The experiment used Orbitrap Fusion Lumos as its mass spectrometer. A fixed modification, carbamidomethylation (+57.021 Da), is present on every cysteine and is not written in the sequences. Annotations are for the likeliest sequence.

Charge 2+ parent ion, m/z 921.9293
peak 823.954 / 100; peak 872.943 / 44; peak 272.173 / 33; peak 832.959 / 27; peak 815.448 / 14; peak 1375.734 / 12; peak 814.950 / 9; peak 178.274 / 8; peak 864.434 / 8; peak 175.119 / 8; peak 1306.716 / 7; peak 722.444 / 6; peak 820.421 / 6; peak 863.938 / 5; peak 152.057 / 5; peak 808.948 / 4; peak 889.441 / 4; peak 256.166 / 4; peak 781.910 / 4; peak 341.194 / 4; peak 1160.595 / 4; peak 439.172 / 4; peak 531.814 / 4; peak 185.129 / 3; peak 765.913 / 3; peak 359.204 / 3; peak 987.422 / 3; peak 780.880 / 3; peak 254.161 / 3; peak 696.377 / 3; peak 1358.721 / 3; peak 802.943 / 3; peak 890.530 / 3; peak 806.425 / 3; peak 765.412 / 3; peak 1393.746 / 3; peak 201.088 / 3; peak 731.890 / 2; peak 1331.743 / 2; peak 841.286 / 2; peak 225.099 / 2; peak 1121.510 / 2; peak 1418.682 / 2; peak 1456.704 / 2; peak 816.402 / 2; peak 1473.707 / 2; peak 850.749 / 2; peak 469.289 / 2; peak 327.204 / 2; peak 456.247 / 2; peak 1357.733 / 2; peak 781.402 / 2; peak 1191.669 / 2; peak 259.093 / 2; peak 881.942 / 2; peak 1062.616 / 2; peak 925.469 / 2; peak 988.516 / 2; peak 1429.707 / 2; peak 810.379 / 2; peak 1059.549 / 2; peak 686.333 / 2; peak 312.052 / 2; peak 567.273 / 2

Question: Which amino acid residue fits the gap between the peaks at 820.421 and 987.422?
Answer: Delta = 167.001; match: serine (S) with phosphorylation (residue mass 166.998).

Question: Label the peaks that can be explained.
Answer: 175.119 y1, 272.173 y2, 439.172 y3, 820.421 y6, 987.422 y7, 185.129 b2, 256.166 b3, 327.204 b4, 456.247 b5, 686.333 b7, 254.161 y2-H2O, 341.194 y3-H3PO4, 469.289 y4-H3PO4, 722.444 y6-H3PO4, 889.441 y7-H3PO4, 988.516 y8-H3PO4, 1059.549 y9-H3PO4, 1160.595 y10-H3PO4, 1418.682 y12-H3PO4, 780.880 y14-H3PO4++, 816.402 y15-H3PO4++, 925.469 b10-H3PO4, 1306.716 b13-H3PO4, 1473.707 b14-H3PO4, 872.943 precursor-H3PO4++

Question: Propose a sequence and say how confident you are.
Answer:
- LAAAEETAVS[Phospho]PRKS[Phospho]PR (confidence 99%)

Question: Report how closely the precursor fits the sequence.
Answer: That is an error of +0.1 ppm, since the calculated m/z is 921.9292.

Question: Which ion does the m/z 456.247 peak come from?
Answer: The signal at m/z 456.247 is annotated b5: the first 5 residues (LAAAE), charge 1+.

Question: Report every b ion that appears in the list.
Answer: b2, b3, b4, b5 and b7.

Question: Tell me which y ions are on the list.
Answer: y1, y2, y3, y6 and y7.